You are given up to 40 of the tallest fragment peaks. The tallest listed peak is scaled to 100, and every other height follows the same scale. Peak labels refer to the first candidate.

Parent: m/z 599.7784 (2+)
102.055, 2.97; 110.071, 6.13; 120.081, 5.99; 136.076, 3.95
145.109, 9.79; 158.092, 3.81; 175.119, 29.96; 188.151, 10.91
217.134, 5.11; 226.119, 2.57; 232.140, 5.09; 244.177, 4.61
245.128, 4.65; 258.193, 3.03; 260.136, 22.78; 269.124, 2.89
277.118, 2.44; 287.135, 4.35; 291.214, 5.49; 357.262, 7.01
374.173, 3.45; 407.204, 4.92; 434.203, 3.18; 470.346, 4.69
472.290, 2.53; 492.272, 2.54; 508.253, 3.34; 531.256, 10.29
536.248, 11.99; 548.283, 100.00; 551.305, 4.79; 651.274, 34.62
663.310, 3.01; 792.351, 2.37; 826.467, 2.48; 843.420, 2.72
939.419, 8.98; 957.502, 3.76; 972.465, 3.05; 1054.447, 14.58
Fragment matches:
102.06	immonium E
120.08	immonium F
145.11	intact tag
158.09	y1-17
175.12	y1
217.13	internal PF-28
232.14	a1
245.13	internal PF
260.14	b1
277.12	internal FE
287.14	y2-17
374.17	internal PFE
407.20	b2
434.20	y3-17
508.25	a3
531.26	y4-17
536.25	b3
548.28	y4
651.27	b4
663.31	y5
792.35	y6
939.42	y7
Best hit: (+144.10)-DFEDPFER
Estimated probability: 0.99
Modified residues: an iTRAQ 4-plex tag on the N-terminus
Explained intensity: 76%
Cleavages seen: 5 of 7
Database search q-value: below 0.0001
Source protein: Spermatogenesis-associated protein 6 (Spata6, Q3U6K5)
Residues: 312-319
Taxon: Mus musculus

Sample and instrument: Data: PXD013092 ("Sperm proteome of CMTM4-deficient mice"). Sample organism: Mus musculus. The sample: material: sperm; itraq mix: Cmtm4 knockout and wild type. The protease here was trypsin. Mass spectrometer: Q Exactive.